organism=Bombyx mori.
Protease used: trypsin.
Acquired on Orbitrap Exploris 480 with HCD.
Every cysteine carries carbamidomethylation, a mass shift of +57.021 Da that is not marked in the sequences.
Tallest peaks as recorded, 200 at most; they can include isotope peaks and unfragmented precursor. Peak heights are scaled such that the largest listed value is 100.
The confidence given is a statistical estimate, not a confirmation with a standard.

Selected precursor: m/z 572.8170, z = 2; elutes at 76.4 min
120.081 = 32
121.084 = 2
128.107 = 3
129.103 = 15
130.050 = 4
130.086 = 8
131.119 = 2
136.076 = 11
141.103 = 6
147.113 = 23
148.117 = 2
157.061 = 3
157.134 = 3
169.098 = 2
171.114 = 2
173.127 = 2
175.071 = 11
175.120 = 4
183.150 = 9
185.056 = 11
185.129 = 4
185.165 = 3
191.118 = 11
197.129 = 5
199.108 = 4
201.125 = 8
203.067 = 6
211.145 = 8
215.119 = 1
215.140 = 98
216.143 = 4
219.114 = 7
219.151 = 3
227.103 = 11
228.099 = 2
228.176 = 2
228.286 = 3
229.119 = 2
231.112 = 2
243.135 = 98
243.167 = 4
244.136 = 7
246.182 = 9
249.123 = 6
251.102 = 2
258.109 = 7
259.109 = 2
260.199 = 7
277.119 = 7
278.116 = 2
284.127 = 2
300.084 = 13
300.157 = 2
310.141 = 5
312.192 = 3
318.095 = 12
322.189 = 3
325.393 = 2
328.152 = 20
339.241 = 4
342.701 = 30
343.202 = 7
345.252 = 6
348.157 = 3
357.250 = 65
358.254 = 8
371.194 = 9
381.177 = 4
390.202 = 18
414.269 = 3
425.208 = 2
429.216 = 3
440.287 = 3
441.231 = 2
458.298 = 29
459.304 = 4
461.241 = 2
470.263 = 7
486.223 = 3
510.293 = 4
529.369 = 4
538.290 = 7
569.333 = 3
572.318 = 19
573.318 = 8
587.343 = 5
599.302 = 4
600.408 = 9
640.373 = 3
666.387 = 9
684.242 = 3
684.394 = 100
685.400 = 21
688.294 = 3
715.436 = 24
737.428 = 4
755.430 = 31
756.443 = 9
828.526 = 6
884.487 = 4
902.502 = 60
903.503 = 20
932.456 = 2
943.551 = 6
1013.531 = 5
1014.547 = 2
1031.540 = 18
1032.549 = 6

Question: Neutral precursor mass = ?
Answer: It comes to 1143.619 Da, via (m/z − 1.00728) × 2.

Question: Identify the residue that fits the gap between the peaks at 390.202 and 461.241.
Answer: The gap amounts to 71.039; the matching residue is alanine (A) at residue mass 71.037.

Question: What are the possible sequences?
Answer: IEFAPETPIK
Certainty: 99%

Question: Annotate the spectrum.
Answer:
684.394 → y6+
215.140 → a2+
243.135 → b2+
357.250 → y3+
902.502 → y8+
120.081 → imm. F
755.430 → y7+
342.701 → y6++
458.298 → y4+
147.113 → y1+
685.400 → y6+ M+1
903.503 → y8+ M+1
328.152 → internal-PET
390.202 → b3+
1031.540 → y9+
129.103 → y1-H2O+
227.103 → internal-PE
191.118 → internal-FA-CO
183.150 → internal-PI-CO
666.387 → y6-H2O+
130.086 → y1-NH3+
358.254 → y3+ M+1
211.145 → internal-PI
219.114 → internal-FA
538.290 → internal-PETPI
244.136 → b2+ M+1
343.202 → y6++ M+1
277.119 → internal-EF
260.199 → y2+
141.103 → internal-AP-CO
249.123 → internal-EF-CO
1032.549 → y9+ M+1
587.343 → y5+
310.141 → internal-PET-H2O
1013.531 → y9-H2O+
199.108 → internal-TP
216.143 → a2+ M+1
339.241 → y3-H2O+
884.487 → y8-H2O+
737.428 → y7-H2O+
459.304 → y4+ M+1
348.157 → internal-EFA
440.287 → y4-H2O+
569.333 → y5-H2O+
312.192 → internal-TPI
461.241 → b4+
121.084 → imm. F M+1
169.098 → internal-AP
259.109 → internal-EF-H2O
171.114 → internal-TP-CO
148.117 → y1+ M+1
Further peaks fit a co-eluting peptide: DSDIDAALVVK/2 at m/z 573.30, with b2+ 203.067, y2+ 246.182, b3+ 318.095, y3+ 345.252, y5+ 529.369, y6+ 600.408, y7+ 715.436, y8+ 828.526, y9+ 943.551